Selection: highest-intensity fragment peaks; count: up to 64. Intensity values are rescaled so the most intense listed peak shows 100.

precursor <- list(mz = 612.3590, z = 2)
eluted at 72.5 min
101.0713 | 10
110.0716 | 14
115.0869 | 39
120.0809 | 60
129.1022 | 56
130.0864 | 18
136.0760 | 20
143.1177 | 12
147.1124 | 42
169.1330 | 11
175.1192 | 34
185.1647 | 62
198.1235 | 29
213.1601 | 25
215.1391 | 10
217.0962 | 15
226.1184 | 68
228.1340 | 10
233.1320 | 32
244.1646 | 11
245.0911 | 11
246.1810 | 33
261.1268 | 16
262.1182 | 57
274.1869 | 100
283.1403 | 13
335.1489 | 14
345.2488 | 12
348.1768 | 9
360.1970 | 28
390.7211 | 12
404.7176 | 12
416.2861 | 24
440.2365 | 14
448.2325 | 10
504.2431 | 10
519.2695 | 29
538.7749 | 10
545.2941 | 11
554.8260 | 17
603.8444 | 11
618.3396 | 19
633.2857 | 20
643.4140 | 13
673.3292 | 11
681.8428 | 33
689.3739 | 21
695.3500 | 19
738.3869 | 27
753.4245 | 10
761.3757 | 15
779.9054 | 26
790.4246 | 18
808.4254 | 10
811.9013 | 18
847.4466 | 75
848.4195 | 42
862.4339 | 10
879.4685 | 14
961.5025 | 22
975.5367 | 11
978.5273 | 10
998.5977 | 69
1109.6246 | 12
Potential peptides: {"PQGGLQNIAVVK": "99%"}
Mods: none; Molecular formula: C54H94N16O16; Calculated monoisotopic mass: 1222.7034 Da; Precursor error: +0.1 ppm; Share of listed intensity explained: 34%; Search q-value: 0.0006; Taxon: Mus musculus; Cleavage: one end was not made by the enzyme
Assigned peaks: 101.0713 Q immonium; 129.1022 y1-H2O; 130.0864 y1-NH3; 147.1124 y1; 198.1235 a2; 226.1184 b2; 228.1340 int(GGL); 246.1810 y2; 283.1403 b3; 345.2488 y3; 416.2861 y4; 603.8444 parent-NH3 2+; 643.4140 y6; 695.3500 b7; 790.4246 b8-H2O; 808.4254 b8; 862.4339 b9-NH3; 879.4685 b9; 961.5025 b10-NH3; 978.5273 b10; 998.5977 y10; 1109.6246 y11-NH3

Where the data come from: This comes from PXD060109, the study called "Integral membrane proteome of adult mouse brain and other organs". Sample origin: Mus musculus. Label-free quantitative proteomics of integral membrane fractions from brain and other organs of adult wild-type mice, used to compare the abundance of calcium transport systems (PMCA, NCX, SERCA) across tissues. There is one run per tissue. Sample conditions: genotype: wild type; material: spleen; extract: integral membrane fraction (carbonate-extracted); time: adult. For digestion, trypsin was used.